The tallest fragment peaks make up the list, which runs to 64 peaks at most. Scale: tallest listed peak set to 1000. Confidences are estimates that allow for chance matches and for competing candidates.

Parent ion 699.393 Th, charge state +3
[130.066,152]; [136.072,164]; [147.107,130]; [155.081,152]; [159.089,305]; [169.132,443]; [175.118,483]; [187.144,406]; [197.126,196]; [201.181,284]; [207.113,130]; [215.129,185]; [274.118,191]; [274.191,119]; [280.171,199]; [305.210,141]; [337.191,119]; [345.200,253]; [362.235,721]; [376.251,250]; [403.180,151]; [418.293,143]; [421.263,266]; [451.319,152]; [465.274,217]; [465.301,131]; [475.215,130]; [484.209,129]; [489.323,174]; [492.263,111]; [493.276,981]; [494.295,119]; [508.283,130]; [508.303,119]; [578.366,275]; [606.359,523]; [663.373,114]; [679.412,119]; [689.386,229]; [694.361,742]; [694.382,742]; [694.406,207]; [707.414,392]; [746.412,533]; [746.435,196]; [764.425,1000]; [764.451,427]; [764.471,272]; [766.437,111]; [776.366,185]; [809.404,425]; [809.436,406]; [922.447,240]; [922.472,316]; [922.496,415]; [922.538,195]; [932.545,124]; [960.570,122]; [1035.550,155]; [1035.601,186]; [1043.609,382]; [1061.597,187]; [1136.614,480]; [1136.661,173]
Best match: (itraq8)-GMLTGPVTILN(deam)WSFVR
How sure: 0.99
Mods: an iTRAQ 8-plex tag on the N-terminus and deamidation on N11
Matched intensity: 50%
Bond coverage: 14 of 15
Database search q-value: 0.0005
Peak identities: 175.118 = y1, 274.191 = y2, 421.263 = y3, 508.283 = y4, 694.361 = y5, 809.404 = y6, 922.472 = y7, 1035.550 = y8, 1136.614 = y9, 362.235 = b1, 493.276 = b2, 606.359 = b3, 707.414 = b4, 764.425 = b5, 1061.597 = b8, 689.386 = b4-H2O, 746.412 = b5-H2O, 465.274 = a2, 578.366 = a3, 679.412 = a4, 155.081 = internal GP, 274.118 = internal WS, 159.089 = immonium W

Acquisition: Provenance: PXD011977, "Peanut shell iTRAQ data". Taxon: Arachis hypogaea. Sample details: run type: fraction series; material: shell; extract: high-pH reversed-phase peptide fraction; itraq channels: mixed treatment conditions. The digesting enzyme was trypsin. Data acquired on TripleTOF 5600.